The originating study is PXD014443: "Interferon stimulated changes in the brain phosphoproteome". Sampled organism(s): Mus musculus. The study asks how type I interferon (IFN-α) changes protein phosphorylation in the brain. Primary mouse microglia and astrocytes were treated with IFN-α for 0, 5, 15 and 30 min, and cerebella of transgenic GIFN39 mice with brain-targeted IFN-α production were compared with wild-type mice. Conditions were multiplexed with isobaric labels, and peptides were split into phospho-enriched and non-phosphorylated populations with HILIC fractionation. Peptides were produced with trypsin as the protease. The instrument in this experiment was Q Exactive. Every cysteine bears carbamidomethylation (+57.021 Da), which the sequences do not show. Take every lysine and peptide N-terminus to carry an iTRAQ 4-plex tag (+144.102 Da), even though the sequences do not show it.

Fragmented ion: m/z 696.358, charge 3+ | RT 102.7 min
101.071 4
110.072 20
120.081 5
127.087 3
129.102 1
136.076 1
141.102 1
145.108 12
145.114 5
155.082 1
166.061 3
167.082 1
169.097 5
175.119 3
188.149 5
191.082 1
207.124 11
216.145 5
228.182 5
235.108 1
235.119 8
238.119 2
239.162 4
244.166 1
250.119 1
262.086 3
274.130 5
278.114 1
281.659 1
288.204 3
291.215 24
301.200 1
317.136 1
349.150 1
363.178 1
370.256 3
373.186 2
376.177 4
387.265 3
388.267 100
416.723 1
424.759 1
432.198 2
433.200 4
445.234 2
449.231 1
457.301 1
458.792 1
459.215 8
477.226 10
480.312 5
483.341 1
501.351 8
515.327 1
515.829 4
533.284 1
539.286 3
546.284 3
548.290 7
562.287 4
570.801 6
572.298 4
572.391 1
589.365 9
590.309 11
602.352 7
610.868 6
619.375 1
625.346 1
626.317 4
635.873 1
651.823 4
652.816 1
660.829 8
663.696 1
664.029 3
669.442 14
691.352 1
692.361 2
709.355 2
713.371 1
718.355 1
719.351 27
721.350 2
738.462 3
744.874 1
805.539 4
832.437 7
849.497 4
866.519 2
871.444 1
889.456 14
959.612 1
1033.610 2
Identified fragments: 291.22 (y1+) | 388.27 (y2+) | 501.35 (y3+) | 572.39 (y4+) | 669.44 (y5+) | 216.15 (b1+) | 376.18 (b2+) | 477.23 (b3+) | 590.31 (b4+) | 719.35 (b5+) | 832.44 (b6+) | 889.46 (b7+) | 562.29 (b9++) | 626.32 (b10++) | 370.26 (y2-H2O+) | 483.34 (y3-H2O+) | 738.46 (y6-H3PO4+) | 866.52 (y7-H3PO4+) | 635.87 (y11-H3PO4++) | 459.22 (b3-H2O+) | 572.30 (b4-H2O+) | 871.44 (b7-H2O+) | 660.83 (b11-H3PO4++) | 709.36 (b12-H3PO4++) | 744.87 (b13-H3PO4++) | 188.15 (a1+) | 449.23 (a3+) | 691.35 (a5+) | 663.70 (parent-H3PO4+++) | 127.09 (GP-CO internal) | 141.10 (PA-CO internal) | 155.08 (GP internal) | 169.10 (PA internal) | 207.12 (PH-CO internal) | 235.12 (PH internal) | 262.09 (CT internal) | 363.18 (PHQ internal) | 101.07 (imm. Q) | 110.07 (imm. H) | 145.11 (intact tag) | 664.03 (parent-H3PO4+++ 13C)
Likeliest peptide: ACTLELGPHQS[Phospho]PALPK - 0.99
Elemental formula: C83[13C]6H148N23[15N]2O28PS
Calculated mass: 2086.0526 Da
Explained intensity: 71%
Bond coverage: 14 of 15
Organism: Mus musculus
Observed mass: 2086.052 Da